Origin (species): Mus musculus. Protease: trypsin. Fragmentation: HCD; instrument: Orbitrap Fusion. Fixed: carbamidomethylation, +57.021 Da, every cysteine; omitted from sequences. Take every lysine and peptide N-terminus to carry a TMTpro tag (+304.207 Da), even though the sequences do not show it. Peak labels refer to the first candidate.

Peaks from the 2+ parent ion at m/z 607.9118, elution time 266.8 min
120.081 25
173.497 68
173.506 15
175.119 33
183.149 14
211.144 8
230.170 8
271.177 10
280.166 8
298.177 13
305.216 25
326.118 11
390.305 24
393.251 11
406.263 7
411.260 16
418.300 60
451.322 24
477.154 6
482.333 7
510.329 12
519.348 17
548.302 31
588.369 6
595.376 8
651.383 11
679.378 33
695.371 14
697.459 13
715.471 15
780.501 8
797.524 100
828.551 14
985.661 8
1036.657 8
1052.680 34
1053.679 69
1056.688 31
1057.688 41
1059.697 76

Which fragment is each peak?
175.119 -> y1 | 797.524 -> y7 | 418.300 -> b1 | 715.471 -> b4 | 828.551 -> b5 | 271.177 -> y2-NH3 | 780.501 -> y7-NH3 | 697.459 -> b4-H2O | 390.305 -> a1 | 280.166 -> int(PIS-H2O) | 298.177 -> int(PIS) | 411.260 -> int(PISL) | 510.329 -> int(PISLV) | 305.216 -> tag ion

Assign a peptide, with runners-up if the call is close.
IPISLVLR
Estimated confidence: 99%